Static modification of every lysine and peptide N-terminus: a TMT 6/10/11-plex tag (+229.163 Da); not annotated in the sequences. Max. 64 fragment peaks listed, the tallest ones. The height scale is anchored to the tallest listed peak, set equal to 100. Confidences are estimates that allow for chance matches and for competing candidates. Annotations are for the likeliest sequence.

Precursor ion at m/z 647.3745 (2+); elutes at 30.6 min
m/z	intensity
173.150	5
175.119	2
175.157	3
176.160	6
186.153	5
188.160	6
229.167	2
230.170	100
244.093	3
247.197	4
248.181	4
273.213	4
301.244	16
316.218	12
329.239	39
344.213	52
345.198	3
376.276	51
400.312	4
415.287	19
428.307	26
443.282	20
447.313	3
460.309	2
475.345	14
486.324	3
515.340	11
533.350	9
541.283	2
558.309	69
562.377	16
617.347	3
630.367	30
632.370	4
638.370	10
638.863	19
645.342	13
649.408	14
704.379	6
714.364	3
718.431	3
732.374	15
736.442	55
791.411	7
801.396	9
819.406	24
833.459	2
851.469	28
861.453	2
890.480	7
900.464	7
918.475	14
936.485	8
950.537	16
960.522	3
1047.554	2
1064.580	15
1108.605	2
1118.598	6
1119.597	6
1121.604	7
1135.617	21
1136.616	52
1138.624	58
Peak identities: y1 +K 376.28 | y2 +V 475.35 | y3 +S 562.38 | y4 +S 649.41 | y5 +S 736.44 | y6 +D 851.47 | y7 +V 950.54 | b1 +N 344.21 | b2 +V 443.28 | b3 +D 558.31 | b4 +S 645.34 | b5 +S 732.37 | b6 +S 819.41 | b7 +V 918.48 | y5-H2O 718.43 | y6-H2O 833.46 | b3-NH3 541.28 | b5-H2O 714.36 | b6-H2O 801.40 | b7-H2O 900.46 | a1 316.22 | a2 415.29 | a4 617.35 | a5 704.38 | a6 791.41 | a7 890.48 | prec-H2O++ 638.37 | prec-NH3++ 638.86 | tag ion 230.17
Proposed peptide: NVDSSSVK
Certainty: 0.99
Alternative assignments: nothing close
Modified residues: only the fixed ones | Molecular formula: C49[13C]8H98N12[15N]2O19 | Precursor error: +0.2 ppm | Cleavages seen: 7 of 7 | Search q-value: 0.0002 | From protein: Proteasome-associated protein ECM29 homolog (CG8858, Q9V677) | Position in protein: 449-456 | Protein's organism: Drosophila melanogaster | Measured neutral mass: 1292.734 Da | Order not shown by the fragments: none

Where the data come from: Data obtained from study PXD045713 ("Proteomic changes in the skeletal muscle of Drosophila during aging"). Biological source: Drosophila melanogaster. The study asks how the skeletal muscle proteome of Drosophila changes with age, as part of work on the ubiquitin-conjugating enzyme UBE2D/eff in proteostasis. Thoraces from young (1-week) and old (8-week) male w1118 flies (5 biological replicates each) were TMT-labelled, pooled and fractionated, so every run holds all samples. Experimental condition: run type: fraction series; strain: w1118; material: thorax (skeletal muscle), male; mixed conditions: age 1 week and 8 weeks; fraction: 13. Protein digestion was performed with trypsin. Instrument used: Orbitrap Fusion. Fragmentation used: HCD.